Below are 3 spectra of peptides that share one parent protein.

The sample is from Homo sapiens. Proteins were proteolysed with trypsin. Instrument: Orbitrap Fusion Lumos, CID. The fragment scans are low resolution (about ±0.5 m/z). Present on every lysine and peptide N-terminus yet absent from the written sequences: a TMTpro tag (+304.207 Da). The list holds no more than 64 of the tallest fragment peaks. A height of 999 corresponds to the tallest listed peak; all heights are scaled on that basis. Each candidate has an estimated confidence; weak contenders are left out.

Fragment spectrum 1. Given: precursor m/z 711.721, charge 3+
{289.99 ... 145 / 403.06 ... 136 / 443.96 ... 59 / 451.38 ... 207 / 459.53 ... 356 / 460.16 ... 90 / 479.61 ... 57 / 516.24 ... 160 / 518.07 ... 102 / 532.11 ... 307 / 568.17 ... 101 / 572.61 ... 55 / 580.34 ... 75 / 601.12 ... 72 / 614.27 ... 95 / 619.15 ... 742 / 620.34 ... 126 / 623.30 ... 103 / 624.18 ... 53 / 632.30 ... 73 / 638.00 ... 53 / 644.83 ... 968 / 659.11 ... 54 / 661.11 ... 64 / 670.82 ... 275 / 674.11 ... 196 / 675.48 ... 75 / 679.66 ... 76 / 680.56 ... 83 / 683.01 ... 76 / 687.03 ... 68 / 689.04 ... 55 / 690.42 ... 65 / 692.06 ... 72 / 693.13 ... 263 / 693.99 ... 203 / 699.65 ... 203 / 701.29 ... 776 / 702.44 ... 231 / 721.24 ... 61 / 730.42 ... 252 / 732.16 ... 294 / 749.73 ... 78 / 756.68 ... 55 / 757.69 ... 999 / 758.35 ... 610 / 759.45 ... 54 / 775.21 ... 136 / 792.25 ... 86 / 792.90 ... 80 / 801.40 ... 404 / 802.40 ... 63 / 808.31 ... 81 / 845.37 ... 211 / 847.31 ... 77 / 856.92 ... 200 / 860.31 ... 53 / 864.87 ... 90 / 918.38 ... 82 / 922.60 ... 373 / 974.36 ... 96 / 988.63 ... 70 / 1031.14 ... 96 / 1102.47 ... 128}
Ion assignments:
289.99: y2 +DR
403.06: y3 +L
532.11: y4 +E
619.15: y5 +S
732.16: y6 +I
845.37: y7 +L
974.36: y8 +E
1102.47: y9 +Q
632.30: b3 +AQQ
847.31: b5 +SQ
918.38: b6 +A
580.34: b8^2 +LQ
644.83: b9^2 +E
757.69: b11^2 +LI
801.40: b12^2 +S
922.60: b14^2 +EL
601.12: y5-H2O
614.27: b3-H2O
856.92: b13-H2O^2
701.29: b10^2 or b4-H2O
620.34: y5 M+1
Candidate: AQQSQALQELISELDR - 0.99

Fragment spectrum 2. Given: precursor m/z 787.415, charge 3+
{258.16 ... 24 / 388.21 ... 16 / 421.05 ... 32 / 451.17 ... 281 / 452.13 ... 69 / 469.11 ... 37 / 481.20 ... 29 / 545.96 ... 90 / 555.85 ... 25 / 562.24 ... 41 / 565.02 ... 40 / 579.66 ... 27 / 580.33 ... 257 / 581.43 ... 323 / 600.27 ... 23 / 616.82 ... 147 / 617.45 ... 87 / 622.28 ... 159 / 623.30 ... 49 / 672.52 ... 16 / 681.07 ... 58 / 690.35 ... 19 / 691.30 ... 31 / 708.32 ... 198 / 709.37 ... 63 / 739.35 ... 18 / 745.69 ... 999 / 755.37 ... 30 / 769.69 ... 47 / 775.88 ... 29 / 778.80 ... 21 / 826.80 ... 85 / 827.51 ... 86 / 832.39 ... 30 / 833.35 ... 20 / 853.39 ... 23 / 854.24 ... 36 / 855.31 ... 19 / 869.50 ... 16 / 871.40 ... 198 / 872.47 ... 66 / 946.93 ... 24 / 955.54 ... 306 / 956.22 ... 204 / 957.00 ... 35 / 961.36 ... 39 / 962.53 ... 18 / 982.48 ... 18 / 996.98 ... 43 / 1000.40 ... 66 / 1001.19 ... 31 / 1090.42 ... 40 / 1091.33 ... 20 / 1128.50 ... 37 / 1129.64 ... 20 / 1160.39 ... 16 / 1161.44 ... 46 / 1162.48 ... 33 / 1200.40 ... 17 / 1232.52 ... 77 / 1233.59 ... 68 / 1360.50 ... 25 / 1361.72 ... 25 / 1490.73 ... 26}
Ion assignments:
451.17: y1 +K
580.33: y2 +E
708.32: y3 +Q
871.40: y4 +Y
1000.40: y5 +E
1128.50: y6 +Q
600.27: y7^2 +A
622.28: b3 +AM(ox)V
832.39: b5 +PL
961.36: b6 +E
1090.42: b7 +E
545.96: b7^2
1161.44: b8 +A
581.43: b8^2
1232.52: b9 +A
616.82: b9^2
1360.50: b10 +Q
745.69: b11^2 +E
826.80: b12^2 +Y
955.54: b14^2 +QE
562.24: y2-H2O
853.39: y4-H2O
452.13: y1 M+1
623.30: b3 M+1
709.37: y3 M+1
833.35: b5 M+1
872.47: y4 M+1
962.53: b6 M+1
1091.33: b7 M+1
1129.64: y6 M+1
1162.48: b8 M+1
1233.59: b9 M+1
Candidate: AM(ox)VPLEEAAQEYQEK - 0.99

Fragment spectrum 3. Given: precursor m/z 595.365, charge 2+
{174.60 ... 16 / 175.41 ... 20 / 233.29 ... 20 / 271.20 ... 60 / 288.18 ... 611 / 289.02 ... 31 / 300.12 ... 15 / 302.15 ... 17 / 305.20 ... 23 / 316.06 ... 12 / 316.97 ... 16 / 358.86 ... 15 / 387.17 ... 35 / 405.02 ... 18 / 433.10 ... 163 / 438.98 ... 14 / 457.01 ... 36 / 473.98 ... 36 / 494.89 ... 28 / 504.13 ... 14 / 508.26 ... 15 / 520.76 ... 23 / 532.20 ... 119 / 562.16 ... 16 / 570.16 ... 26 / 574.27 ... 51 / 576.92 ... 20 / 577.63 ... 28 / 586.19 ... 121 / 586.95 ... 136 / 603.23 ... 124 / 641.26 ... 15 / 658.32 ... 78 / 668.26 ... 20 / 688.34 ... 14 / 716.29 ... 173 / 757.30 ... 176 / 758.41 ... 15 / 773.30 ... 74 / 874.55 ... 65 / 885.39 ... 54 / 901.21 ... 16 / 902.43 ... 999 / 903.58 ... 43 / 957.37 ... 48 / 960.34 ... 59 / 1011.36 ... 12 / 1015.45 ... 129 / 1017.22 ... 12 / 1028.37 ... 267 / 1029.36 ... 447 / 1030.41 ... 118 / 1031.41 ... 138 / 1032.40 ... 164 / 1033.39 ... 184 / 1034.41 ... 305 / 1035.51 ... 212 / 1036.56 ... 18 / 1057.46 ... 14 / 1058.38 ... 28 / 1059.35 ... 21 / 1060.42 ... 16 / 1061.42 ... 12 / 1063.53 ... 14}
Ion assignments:
288.18: y2 +LR
473.98: y4 +GE
658.32: y6 +AL
757.30: y7 +V
433.10: b1 +Q
532.20: b2 +V
603.23: b3 +A
716.29: b4 +L
773.30: b5 +G
902.43: b6 +E
1015.45: b7 +L
457.01: y4-NH3
570.16: y5-NH3
885.39: b6-NH3
758.41: y7 M+1
903.58: b6 M+1
Candidate: QVALGELR - 0.99

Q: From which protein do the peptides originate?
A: E3 ubiquitin-protein ligase TRIM21 (TRIM21, P19474).

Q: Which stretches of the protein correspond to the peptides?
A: AMVPLEEAAQEYQEK (124-138), QVALGELR (140-147), AQQSQALQELISELDR (219-234).

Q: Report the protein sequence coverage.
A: 8%, that is 39 of 475 residues.